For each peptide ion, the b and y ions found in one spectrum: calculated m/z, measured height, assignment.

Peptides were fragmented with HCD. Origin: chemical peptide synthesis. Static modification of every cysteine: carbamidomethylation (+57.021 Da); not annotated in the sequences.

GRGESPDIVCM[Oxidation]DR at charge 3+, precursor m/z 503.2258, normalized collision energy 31
175.12 (rel. 7) "y_1+"
290.15 (rel. 3) "y_2+"
292.64 (rel. 4) "b_6++"
299.11 (rel. 9) "y_4++"
348.64 (rel. 9) "y_5++"
350.16 (rel. 6) "b_7++"
400.19 (rel. 4) "b_4+"
405.19 (rel. 1) "y_6++"
406.70 (rel. 7) "b_8++"
437.18 (rel. 9) "y_3+"
487.23 (rel. 18) "b_5+"
511.23 (rel. 1) "y_8++"
597.21 (rel. 65) "y_4+"
696.28 (rel. 34) "y_5+"
699.31 (rel. 100) "b_7+"
809.36 (rel. 5) "y_6+"
812.39 (rel. 35) "b_8+"
911.46 (rel. 4) "b_9+"
924.39 (rel. 2) "y_7+"

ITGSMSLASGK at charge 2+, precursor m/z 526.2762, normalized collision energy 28
147.11 (rel. 2) "y_1+"
204.13 (rel. 2) "y_2+"
215.14 (rel. 32) "b_2+"
291.17 (rel. 8) "y_3+"
359.19 (rel. 2) "b_4+"
362.20 (rel. 8) "y_4+"
469.73 (rel. 5) "y_10++"
475.29 (rel. 4) "y_5+"
562.32 (rel. 14) "y_6+"
693.36 (rel. 11) "y_7+"
780.39 (rel. 11) "y_8+"
837.41 (rel. 100) "y_9+"
938.46 (rel. 59) "y_10+"

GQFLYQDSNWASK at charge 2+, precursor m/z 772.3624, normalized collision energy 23
147.11 (rel. 8) "y_1+"
186.09 (rel. 54) "b_2+"
234.14 (rel. 19) "y_2+"
305.18 (rel. 18) "y_3+"
333.16 (rel. 81) "b_3+"
446.24 (rel. 33) "b_4+"
468.21 (rel. 1) "y_8++"
491.26 (rel. 8) "y_4+"
549.75 (rel. 9) "y_9++"
605.30 (rel. 6) "y_5+"
606.29 (rel. 5) "y_10++"
609.30 (rel. 20) "b_5+"
679.82 (rel. 39) "y_11++"
692.34 (rel. 16) "y_6+"
737.36 (rel. 7) "b_6+"
743.85 (rel. 2) "y_12++"
807.36 (rel. 37) "y_7+"
852.39 (rel. 3) "b_7+"
935.42 (rel. 55) "y_8+"
939.42 (rel. 2) "b_8+"
1053.46 (rel. 1) "b_9+"
1098.49 (rel. 100) "y_9+"
1211.57 (rel. 33) "y_10+"
1239.54 (rel. 4) "b_10+"
1310.58 (rel. 3) "b_11+"
1358.64 (rel. 24) "y_11+"

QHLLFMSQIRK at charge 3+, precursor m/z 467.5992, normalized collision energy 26
147.11 (rel. 9) "y_1+"
266.12 (rel. 6) "b_2+"
303.21 (rel. 6) "y_2+"
316.20 (rel. 27) "y_5++"
379.21 (rel. 3) "b_3+"
381.72 (rel. 21) "y_6++"
416.30 (rel. 27) "y_3+"
455.25 (rel. 48) "y_7++"
511.79 (rel. 39) "y_8++"
544.36 (rel. 36) "y_4+"
568.34 (rel. 67) "y_9++"
631.39 (rel. 100) "y_5+"
636.87 (rel. 12) "y_10++"
639.36 (rel. 15) "b_5+"
762.43 (rel. 30) "y_6+"
909.50 (rel. 12) "y_7+"

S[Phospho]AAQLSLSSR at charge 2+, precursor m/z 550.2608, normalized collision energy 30
175.12 (rel. 3) "y_1+"
239.04 (rel. 6) "b_2+"
262.15 (rel. 4) "y_2+"
310.08 (rel. 13) "b_3+"
349.18 (rel. 14) "y_3+"
395.72 (rel. 5) "y_7++"
431.24 (rel. 2) "y_8++"
438.14 (rel. 4) "b_4+"
462.27 (rel. 12) "y_4+"
549.30 (rel. 54) "y_5+"
551.22 (rel. 2) "b_5+"
662.38 (rel. 52) "y_6+"
790.44 (rel. 100) "y_7+"
861.48 (rel. 10) "y_8+"
932.52 (rel. 2) "y_9+"

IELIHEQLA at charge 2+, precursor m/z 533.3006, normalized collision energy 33
203.14 (rel. 26) "y_2+"
243.13 (rel. 100) "b_2+"
331.20 (rel. 2) "y_3+"
356.22 (rel. 15) "b_3+"
368.21 (rel. 2) "b_6++"
432.23 (rel. 22) "b_7++"
460.24 (rel. 2) "y_4+"
469.30 (rel. 2) "b_4+"
488.78 (rel. 2) "b_8++"
597.30 (rel. 28) "y_5+"
606.36 (rel. 8) "b_5+"
710.38 (rel. 10) "y_6+"
735.40 (rel. 24) "b_6+"
823.47 (rel. 36) "y_7+"
863.46 (rel. 61) "b_7+"
952.51 (rel. 23) "y_8+"
976.55 (rel. 4) "b_8+"

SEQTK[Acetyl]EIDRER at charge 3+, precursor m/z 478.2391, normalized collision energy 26
175.12 (rel. 2) "y_1+"
217.08 (rel. 19) "b_2+"
230.63 (rel. 1) "y_3++"
344.69 (rel. 3) "y_5++"
345.14 (rel. 2) "b_3+"
409.21 (rel. 5) "y_6++"
494.26 (rel. 12) "y_7++"
544.79 (rel. 46) "y_8++"
608.82 (rel. 100) "y_9++"
673.34 (rel. 7) "y_10++"